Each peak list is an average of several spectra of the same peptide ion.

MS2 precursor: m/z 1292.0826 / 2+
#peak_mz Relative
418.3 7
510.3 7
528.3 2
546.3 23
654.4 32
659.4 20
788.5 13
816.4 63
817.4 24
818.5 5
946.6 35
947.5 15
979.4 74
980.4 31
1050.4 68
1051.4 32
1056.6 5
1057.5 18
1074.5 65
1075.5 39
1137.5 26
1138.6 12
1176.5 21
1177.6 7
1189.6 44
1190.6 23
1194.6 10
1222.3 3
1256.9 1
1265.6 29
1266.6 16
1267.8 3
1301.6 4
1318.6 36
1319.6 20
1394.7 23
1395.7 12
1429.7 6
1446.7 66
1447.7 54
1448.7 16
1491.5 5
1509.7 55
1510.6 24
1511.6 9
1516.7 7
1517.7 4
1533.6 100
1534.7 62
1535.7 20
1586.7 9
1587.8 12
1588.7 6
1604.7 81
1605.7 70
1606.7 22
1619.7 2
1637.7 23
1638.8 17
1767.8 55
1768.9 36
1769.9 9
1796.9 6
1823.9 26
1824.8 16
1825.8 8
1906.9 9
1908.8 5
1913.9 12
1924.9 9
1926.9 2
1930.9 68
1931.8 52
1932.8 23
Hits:
  [iTRAQ4plex]-MVYDYYASGAEDQWTLQENR (99%)
Modified residues: an iTRAQ 4-plex tag on the N-terminus
Monoisotopic mass: 2582.1506 Da
Stretches of unproven order: M1-D4, E18-R20
Labelled peaks:
y3 +ENR 418.3
y4 +Q 546.3
y5 +L 659.4
y7 +WT 946.6
y8 +Q 1074.5
y9 +D 1189.6
y10 +E 1318.6
y12 +GA 1446.7
y13 +S 1533.6
y14 +A 1604.7
y15 +Y 1767.8
y16 +Y 1930.9
b5 816.4
b6 +Y 979.4
b7 +A 1050.4
b8 +S 1137.5
b9 +G 1194.6
b10 +A 1265.6
b11 +E 1394.7
b12 +D 1509.7
b13 +Q 1637.7
b14 +W 1823.9
b15 +T 1924.9
y4-H2O 528.3
y8-H2O 1056.6
y8-NH3 1057.5
y10-NH3 1301.6
y12-NH3 1429.7
y13-NH3 1516.7
y14-H2O 1586.7
y16-NH3 1913.9
b9-H2O 1176.5
b12-H2O 1491.5
b13-H2O 1619.7
b15-H2O 1906.9
a3 510.3
a5 788.5
b5 isotope 817.4
y7 isotope 947.5
b6 isotope 980.4
b7 isotope 1051.4
y8 isotope 1075.5
b8 isotope 1138.6
b9-H2O isotope 1177.6
y9 isotope 1190.6
b10 isotope 1266.6
y10 isotope 1319.6
b11 isotope 1395.7
y12 isotope 1447.7
b12 isotope 1510.6
y13-NH3 isotope 1517.7
y13 isotope 1534.7
y14 isotope 1605.7
b13 isotope 1638.8
y15 isotope 1768.9
b14 isotope 1824.8
y16 isotope 1931.8

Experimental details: The sample was prepared from Arabidopsis thaliana. Fragmentation by CID. MS2 resolution: low (0.5 m/z tolerance).